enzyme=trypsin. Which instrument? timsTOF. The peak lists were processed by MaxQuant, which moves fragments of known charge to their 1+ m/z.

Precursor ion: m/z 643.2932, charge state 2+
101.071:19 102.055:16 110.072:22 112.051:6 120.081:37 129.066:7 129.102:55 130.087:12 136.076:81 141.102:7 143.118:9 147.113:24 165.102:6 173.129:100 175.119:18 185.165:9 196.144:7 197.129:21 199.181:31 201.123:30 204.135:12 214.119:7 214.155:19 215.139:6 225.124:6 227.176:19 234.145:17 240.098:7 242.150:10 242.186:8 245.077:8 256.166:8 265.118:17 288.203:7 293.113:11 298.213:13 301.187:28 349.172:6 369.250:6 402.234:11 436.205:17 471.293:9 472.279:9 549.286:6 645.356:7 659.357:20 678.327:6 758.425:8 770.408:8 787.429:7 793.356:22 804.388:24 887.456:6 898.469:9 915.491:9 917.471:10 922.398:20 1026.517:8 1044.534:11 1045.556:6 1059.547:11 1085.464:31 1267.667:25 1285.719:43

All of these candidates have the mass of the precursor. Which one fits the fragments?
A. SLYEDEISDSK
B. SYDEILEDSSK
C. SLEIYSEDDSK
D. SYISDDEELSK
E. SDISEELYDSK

Option A, SLYEDEISDSK. Count of matched b and y ions: 10 for A, 4 for B, 5 for C, 3 for D and 3 for E.

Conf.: firm
Explained peaks:
102.055,immonium E
129.102,y1-H2O
130.087,y1-NH3
136.076,immonium Y
147.113,y1
173.129,a2
201.123,b2
234.145,y2
349.172,y3
436.205,y4
549.286,y5
678.327,y6
793.356,y7
922.398,y8
1085.464,y9